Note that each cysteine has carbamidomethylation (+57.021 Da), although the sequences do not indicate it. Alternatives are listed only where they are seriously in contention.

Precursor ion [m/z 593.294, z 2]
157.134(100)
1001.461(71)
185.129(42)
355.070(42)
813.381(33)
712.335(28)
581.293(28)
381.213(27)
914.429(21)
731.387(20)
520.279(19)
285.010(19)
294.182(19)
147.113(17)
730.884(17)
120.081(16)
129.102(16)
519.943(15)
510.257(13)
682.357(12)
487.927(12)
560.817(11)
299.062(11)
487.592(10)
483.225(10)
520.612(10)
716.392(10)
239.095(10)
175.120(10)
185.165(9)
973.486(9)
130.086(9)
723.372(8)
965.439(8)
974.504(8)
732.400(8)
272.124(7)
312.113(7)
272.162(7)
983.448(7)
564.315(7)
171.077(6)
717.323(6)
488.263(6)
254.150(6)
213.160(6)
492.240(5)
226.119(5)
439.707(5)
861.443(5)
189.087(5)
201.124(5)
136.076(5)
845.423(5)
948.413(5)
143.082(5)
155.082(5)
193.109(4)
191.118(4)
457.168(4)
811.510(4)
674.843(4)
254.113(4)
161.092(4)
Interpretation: ALSTTMAESFK - 99%
Molecular formula: C51H84N12O18S
Calculated mass: 1184.5747 Da
Matched intensity: 55%
Cleavages seen: 9 of 10
Fragment annotation: 147.113 y_1, 294.182 y_2, 381.213 y_3, 510.257 y_4, 581.293 y_5, 712.335 y_6, 813.381 y_7, 914.429 y_8, 1001.461 y_9, 185.129 b_2, 272.162 b_3, 129.102 y_1-18, 130.086 y_1-17, 983.448 y_9-18, 254.150 b_3-18, 157.134 a_2, 161.092 internal-ST-28, 171.077 internal-ST-18, 189.087 internal-ST, 201.124 internal-LS, 120.081 imm. F

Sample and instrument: Species: Homo sapiens. The sample: run type: fraction series; strain: HEK293; material: cells; dose: 250 µg peptide; fraction: 05. MS2 fragmentation method: HCD.